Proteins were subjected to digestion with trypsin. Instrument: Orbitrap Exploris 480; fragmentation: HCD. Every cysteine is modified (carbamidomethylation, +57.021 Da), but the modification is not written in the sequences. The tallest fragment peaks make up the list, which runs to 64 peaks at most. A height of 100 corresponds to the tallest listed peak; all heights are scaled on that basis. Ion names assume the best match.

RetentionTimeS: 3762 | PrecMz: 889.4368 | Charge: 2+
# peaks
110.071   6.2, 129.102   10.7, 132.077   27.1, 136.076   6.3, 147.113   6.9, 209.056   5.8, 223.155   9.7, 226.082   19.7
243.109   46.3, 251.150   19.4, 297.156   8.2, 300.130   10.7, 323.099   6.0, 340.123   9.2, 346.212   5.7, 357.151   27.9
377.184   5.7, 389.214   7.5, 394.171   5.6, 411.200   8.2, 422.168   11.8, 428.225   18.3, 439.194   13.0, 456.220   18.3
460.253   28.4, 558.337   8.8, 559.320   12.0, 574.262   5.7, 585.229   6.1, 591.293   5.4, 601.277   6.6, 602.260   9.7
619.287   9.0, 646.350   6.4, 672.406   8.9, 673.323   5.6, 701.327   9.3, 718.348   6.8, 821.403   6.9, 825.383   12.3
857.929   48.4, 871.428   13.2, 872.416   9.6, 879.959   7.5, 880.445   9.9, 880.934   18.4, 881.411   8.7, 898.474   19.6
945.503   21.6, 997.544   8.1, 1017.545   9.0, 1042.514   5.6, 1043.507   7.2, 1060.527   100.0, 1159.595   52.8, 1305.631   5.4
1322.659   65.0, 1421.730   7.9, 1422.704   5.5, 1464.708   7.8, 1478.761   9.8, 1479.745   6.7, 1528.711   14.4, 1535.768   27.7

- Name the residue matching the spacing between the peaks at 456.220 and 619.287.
  Subtraction gives 163.067, which matches the residue mass of tyrosine (Y) (163.063).

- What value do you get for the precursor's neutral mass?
  1776.859 Da = 2 × (m/z − 1.00728).

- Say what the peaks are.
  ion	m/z
y1 +K	147.113
y3 +AQ	346.212
y4 +N	460.253
y5 +V	559.320
y6 +L	672.406
y9 +GTD	945.503
y10 +N[Deamidated]	1060.527
y11 +V	1159.595
y12 +Y	1322.659
y13 +V	1421.730
y14 +G	1478.761
y15 +G	1535.768
b2 +NQ	243.109
b3 +G	300.130
b4 +G	357.151
b5 +V	456.220
b6 +Y	619.287
b7 +V	718.348
y1-H2O	129.102
y10-H2O	1042.514
y10-NH3	1043.507
y12-NH3	1305.631
b2-NH3	226.082
b4-NH3	340.123
b5-NH3	439.194
b6-H2O	601.277
b6-NH3	602.260
b7-NH3	701.327
a5	428.225
precursor-NH3 2+	880.934
internal-GGVY	377.184
imm. Y	136.076

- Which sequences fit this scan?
    NQGGVYVN[Deamidated]GTDLVNAQK (confident, 99%)

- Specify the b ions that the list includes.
  b2, b3, b4, b5, b6 and b7.